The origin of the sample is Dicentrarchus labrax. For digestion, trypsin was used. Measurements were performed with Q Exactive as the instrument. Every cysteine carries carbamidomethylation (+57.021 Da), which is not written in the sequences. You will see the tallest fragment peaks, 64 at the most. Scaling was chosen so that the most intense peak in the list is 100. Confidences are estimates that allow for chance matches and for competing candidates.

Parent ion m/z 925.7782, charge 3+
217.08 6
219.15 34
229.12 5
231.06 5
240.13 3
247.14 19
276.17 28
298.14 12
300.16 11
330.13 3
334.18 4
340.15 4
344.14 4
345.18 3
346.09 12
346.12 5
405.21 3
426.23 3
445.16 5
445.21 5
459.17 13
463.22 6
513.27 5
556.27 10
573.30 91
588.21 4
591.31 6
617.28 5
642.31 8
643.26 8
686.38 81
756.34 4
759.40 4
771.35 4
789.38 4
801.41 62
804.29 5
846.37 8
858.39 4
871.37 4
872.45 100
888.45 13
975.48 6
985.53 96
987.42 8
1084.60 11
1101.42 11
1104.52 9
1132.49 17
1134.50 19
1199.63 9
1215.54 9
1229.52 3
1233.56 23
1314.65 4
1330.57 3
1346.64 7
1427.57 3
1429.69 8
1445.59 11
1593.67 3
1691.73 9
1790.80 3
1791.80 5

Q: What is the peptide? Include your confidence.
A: VFSEKPAESEELDDDVIADLPAETR
Posterior probability: 99%

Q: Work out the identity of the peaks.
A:
- y8, 872.45
- y9, 985.53
- y5, 573.30
- y6, 686.38
- y7, 801.41
- a2, 219.15
- y2, 276.17
- b11, 1233.56
- b2, 247.14
- internal LDDD, 459.17
- b8, 888.45
- internal PAE, 298.14
- internal DDD, 346.09
- y10, 1084.60
- internal IAD, 300.16
- y5-NH3, 556.27
- b15, 1691.73
- b10, 1104.52
- y11, 1199.63
- y13, 1429.69
- b15++, 846.37
- internal PAESEE, 643.26
- b12, 1346.64
- b9, 975.48
- b5, 591.31
- b4, 463.22
- internal SE, 217.08
- internal LD, 229.12
- internal DDDV, 445.16
- b11++, 617.28
- b4-H2O, 445.21
- b16 M+1, 1791.80
- internal ESE, 346.12
- internal DD, 231.06
- internal LDD, 344.14
- y12, 1314.65
- b7, 759.40
- b3, 334.18
- internal DDV, 330.13
- b16, 1790.80
- internal EKPA, 426.23
- y3, 405.21
- internal SEK, 345.18

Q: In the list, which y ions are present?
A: y2, y3, y5, y6, y7, y8, y9, y10, y11, y12 and y13.